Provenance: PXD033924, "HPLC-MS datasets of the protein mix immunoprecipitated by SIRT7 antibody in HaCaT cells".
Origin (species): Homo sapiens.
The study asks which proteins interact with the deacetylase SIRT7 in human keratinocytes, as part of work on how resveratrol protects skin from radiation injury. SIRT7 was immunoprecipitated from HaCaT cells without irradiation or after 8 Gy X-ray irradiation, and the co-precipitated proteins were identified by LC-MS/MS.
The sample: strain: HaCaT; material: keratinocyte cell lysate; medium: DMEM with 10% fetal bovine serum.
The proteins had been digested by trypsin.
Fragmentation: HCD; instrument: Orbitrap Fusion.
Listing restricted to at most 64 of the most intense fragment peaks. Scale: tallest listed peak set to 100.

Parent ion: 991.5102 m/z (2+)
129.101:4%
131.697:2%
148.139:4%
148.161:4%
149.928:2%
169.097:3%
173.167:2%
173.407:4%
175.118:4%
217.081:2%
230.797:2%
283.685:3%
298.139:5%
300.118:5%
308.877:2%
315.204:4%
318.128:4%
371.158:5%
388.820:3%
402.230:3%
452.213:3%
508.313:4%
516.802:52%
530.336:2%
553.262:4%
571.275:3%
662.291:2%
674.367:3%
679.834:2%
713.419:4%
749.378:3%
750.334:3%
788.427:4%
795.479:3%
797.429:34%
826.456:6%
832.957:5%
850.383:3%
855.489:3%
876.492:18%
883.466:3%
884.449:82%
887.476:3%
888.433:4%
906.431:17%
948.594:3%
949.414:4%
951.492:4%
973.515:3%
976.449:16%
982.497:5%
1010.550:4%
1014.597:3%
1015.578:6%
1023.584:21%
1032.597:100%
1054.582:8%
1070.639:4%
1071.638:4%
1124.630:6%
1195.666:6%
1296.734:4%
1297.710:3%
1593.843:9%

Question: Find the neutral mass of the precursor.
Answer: From (m/z − 1.00728) × 2 we get 1981.006 Da.

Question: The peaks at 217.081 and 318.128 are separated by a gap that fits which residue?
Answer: The match is threonine (T): gap 101.047, residue mass 101.048.

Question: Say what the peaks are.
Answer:
129.101: y1-18
217.081: b2
298.139: int PAE
300.118: b3-18
315.204: y3
318.128: b3
371.158: b4-18
402.230: y4
530.336: y5
571.275: int PAETAT
788.427: y16-18^2+
797.429: y16^2+
832.957: y17^2+
855.489: y8
883.466: y18^2+
982.497: parent-18^2+
1023.584: y10
1124.630: y11
1195.666: y12
1296.734: y13
1593.843: y16

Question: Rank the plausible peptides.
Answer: SETAPAETATPAPVEKSPAK
Certainty: very high

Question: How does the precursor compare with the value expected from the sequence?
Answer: The error is +2.7 ppm relative to the theoretical m/z of 991.5075.